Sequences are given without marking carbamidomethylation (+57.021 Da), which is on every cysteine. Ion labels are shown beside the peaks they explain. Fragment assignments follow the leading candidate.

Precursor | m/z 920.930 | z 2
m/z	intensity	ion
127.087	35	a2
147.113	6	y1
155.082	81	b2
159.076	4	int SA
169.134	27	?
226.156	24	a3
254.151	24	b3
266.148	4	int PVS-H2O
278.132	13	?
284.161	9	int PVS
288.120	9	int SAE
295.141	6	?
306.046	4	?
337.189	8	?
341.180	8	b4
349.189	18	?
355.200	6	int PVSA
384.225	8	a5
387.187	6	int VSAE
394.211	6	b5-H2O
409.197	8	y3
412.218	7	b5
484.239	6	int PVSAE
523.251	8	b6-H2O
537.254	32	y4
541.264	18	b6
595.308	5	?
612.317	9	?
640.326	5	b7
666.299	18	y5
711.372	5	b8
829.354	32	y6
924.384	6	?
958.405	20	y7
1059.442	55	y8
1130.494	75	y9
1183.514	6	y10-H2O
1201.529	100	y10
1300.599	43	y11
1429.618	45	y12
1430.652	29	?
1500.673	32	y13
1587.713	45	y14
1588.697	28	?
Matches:
- GPVSAEVAATEYEQMMK [99%]
Mods: none; Formula: C78H125N19O28S2; Calculated mass: 1839.8383 Da; Explained intensity: 84%; Bond coverage: 14 of 16; Source protein: Probable transaldolase (tal, Q57B82); Measured neutral mass: 1839.845 Da; Order not fixed by the main ion series: G1-P2

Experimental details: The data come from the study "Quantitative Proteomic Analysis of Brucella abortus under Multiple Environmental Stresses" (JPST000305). Species: Brucella abortus. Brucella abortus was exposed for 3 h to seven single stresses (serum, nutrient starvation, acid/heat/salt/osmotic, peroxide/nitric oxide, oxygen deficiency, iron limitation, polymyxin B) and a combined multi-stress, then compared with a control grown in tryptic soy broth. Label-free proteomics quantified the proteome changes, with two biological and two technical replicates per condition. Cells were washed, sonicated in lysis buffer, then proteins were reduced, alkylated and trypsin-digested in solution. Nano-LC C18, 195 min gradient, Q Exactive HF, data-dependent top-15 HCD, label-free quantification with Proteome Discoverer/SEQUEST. The sample: strain: 104-M; material: cells. Digestion protease: trypsin.